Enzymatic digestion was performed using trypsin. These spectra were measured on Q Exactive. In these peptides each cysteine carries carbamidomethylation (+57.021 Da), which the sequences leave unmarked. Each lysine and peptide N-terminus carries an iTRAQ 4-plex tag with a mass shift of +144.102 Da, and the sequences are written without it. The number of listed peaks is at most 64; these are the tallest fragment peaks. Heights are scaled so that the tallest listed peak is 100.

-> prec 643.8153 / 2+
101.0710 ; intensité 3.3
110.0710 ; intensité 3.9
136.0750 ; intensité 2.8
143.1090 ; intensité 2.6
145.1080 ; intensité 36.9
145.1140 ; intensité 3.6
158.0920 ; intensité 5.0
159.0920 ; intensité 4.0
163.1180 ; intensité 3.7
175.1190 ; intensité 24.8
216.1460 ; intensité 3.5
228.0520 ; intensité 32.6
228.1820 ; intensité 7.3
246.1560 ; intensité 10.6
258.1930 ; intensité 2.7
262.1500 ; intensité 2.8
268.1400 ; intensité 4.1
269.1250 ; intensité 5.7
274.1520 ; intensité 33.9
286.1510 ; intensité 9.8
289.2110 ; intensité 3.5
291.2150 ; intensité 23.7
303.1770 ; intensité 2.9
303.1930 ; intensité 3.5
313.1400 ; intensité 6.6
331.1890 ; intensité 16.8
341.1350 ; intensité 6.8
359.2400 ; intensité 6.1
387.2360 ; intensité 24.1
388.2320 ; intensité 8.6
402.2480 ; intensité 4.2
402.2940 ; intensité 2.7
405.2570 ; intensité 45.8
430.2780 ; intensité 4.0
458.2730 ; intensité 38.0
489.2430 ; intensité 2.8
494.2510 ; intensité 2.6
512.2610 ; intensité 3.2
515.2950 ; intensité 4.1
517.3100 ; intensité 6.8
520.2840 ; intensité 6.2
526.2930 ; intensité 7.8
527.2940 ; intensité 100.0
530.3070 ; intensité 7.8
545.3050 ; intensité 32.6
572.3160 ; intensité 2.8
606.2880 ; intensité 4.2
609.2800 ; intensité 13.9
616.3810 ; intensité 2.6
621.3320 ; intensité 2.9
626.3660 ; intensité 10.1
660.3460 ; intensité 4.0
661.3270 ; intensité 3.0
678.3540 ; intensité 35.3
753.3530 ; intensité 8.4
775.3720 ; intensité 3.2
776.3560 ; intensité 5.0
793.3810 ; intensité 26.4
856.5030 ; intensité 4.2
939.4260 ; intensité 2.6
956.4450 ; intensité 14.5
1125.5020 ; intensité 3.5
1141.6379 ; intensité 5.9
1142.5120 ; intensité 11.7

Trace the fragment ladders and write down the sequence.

The precursor has m/z 643.8153 and charge 2+, which gives a neutral mass of 1285.616 Da.

The y series goes from the C-terminus, and its starting value is water plus a proton (19.018):
y1 291.2150: +272.1972 = K(+144.10)
y2 405.2570: +114.0420 = N
y3 520.2840: +115.0270 = D
y4 621.3320: +101.0480 = T
y5 678.3540: +57.0220 = G
y6 793.3810: +115.0270 = a mass that would fit D
y7 956.4450: +163.0640 = Y
Delta (MH+ - last y): 330.18 = W with the terminal +144.10

b series | from N-terminus | start H+ (1.007):
b1 331.1890: +330.1817 = W with the terminal +144.10
b2 494.2510: +163.0620 = Y
b3 609.2800: +115.0290 = a mass that would fit D

That gives WY[gap 115.0290]GTDNK; these steps do not settle the rest.

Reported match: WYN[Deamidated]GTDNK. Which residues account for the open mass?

The gap of 115.0290 is N[Deamidated], calculated 115.027.
The whole peptide comes to 1285.618 Da, against 1285.616 measured.

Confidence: 99%
Fragment assignments:
* 291.2150 = y(1)
* 405.2570 = y(2)
* 520.2840 = y(3)
* 621.3320 = y(4)
* 678.3540 = y(5)
* 793.3810 = y(6)
* 956.4450 = y(7)
* 331.1890 = b(1)
* 494.2510 = b(2)
* 609.2800 = b(3)
* 388.2320 = y(2)-NH3
* 660.3460 = y(5)-H2O
* 661.3270 = y(5)-NH3
* 775.3720 = y(6)-H2O
* 776.3560 = y(6)-NH3
* 939.4260 = y(7)-NH3
* 303.1930 = a(1)
* 136.0750 = Imm-Y
* 159.0920 = Imm-W
* 145.1080 = intact tag